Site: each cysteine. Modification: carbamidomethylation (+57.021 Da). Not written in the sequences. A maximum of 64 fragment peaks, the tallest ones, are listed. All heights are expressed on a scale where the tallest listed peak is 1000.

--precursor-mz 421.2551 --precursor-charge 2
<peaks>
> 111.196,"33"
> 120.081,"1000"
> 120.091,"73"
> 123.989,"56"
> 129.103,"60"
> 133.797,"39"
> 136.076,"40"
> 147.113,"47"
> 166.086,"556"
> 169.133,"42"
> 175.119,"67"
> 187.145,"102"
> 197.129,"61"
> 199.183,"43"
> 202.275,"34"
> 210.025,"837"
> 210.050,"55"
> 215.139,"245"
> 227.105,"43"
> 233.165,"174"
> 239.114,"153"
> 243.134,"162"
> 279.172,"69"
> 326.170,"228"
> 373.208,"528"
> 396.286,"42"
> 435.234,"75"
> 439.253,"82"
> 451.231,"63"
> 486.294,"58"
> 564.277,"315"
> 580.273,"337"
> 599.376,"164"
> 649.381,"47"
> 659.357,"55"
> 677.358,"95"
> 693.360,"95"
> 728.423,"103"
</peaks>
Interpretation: LELIPEK - fairly confident, 90% or LELLPEK - doubtful, 10%
Mass alone cannot separate the I and L versions.
Mods: none
Formula: C39H68N8O12
Calculated mass: 840.4957 Da
Bond coverage: 5 of 6
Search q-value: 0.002
Precursor neutral mass: 840.496 Da
Peak annotations (best match): y1-18 at 129.103 | y1 at 147.113 | a2 at 215.139 | b2 at 243.134 | y3 at 373.208 | y4 at 486.294 | y5 at 599.376 | y6 at 728.423

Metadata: In terms of species, the sample is from Homo sapiens. Sample conditions: strain: HEK293T; material: cell lysate immunoprecipitate; genotype: overexpression of tagged ZMYND8, ubiquitin and SPOP. Enzymatic digestion was performed using trypsin. Mass spectrometer used: LTQ Orbitrap Elite. Charge deconvolution was applied to those fragments whose charge was readable.